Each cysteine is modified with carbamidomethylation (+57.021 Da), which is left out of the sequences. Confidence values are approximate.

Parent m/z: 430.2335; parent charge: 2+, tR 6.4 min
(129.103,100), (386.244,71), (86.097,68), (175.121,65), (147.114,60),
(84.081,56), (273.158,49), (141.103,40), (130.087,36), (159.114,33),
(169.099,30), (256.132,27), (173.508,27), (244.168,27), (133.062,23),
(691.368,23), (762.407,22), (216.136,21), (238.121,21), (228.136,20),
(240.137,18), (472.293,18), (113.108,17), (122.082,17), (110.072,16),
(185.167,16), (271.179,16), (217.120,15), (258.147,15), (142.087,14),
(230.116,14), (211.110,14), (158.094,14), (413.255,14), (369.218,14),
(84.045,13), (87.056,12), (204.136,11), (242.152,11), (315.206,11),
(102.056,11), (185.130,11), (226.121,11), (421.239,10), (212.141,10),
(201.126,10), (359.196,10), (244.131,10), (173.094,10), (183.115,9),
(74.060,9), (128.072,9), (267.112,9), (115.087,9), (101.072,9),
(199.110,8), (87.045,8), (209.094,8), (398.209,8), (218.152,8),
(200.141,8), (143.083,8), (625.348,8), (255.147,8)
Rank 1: PAAATTAEK (prob. 95%)
Formula: C36H62N10O14
Error: +9.0 ppm
Explained intensity: 33%
Bonds covered: 4 of 8
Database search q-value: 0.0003
Species: Saccharomyces cerevisiae
Observed mass: 858.452 Da
Stretches of unproven order: A4-E8
Labelled peaks: 74.060: immonium T, 84.045: immonium E-18, 84.081: immonium K-17, 102.056: immonium E, 129.103: y1-18, 130.087: y1-17, 141.103: a2, 147.114: y1, 169.099: b2, 212.141: a3, 240.137: b3, 258.147: y2-18, 691.368: y7, 762.407: y8

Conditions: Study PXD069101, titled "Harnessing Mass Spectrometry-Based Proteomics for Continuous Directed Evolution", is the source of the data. Species: Saccharomyces cerevisiae. Proteins were proteolysed with trypsin. Method used for fragmentation: HCD.